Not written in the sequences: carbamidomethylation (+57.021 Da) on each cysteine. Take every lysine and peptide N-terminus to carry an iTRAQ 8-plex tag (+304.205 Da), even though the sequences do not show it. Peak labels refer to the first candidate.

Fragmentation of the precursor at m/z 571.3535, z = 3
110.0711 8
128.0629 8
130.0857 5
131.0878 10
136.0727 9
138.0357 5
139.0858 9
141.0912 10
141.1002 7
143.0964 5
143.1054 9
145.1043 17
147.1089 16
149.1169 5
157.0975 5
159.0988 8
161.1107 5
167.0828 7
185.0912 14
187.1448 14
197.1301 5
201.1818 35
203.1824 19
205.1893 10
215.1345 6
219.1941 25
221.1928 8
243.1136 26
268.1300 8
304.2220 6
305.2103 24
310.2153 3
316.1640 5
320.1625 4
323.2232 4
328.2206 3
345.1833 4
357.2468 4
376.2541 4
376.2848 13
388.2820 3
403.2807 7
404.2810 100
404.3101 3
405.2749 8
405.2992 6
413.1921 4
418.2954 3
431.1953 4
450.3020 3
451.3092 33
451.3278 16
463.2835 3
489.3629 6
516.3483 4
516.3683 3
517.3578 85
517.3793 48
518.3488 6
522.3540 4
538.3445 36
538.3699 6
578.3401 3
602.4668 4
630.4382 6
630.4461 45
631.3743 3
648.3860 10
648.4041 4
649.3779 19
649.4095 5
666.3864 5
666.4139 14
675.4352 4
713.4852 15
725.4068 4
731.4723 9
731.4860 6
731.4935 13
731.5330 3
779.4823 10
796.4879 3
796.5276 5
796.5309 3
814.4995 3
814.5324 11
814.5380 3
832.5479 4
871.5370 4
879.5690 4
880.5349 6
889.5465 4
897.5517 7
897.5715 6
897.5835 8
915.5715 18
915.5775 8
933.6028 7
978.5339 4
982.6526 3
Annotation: LT-CO internal = 187.14 | LT-H2O internal = 197.13 | LT internal = 215.13 | whole tag = 305.21 | ILT-H2O internal = 310.22 | ILT internal = 328.22 | a1 = 376.28 | b1 = 404.28 | y1 = 451.31 | a2 = 489.36 | b2 = 517.36 | y2 = 538.34 | a3 = 602.47 | b3 = 630.45 | y3-H2O = 648.40 | y3-NH3 = 649.38 | y3 = 666.41 | b4-H2O = 713.49 | b4 = 731.49 | y4 = 779.48 | b5-H2O = 814.53 | b5 = 832.55 | y5 = 880.53 | b6-H2O = 915.58 | b6 = 933.60
Best match: VILTTTLQSK (very high, 99%)
Precursor mass error: -18.6 ppm
Explained intensity: 45%
Backbone bonds with an ion: 9 of 9
Protein match: TF-B3 domain-containing protein (Ahy_B03g068179, A0A445A994)

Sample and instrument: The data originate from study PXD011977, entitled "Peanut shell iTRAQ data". The material is from Arachis hypogaea. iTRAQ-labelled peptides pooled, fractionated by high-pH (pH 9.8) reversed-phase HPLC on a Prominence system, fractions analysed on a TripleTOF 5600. Experimental condition: run type: fraction series; material: shell; extract: high-pH reversed-phase peptide fraction; itraq channels: mixed treatment conditions. Cleavage enzyme: trypsin. Instrument | TripleTOF 5600.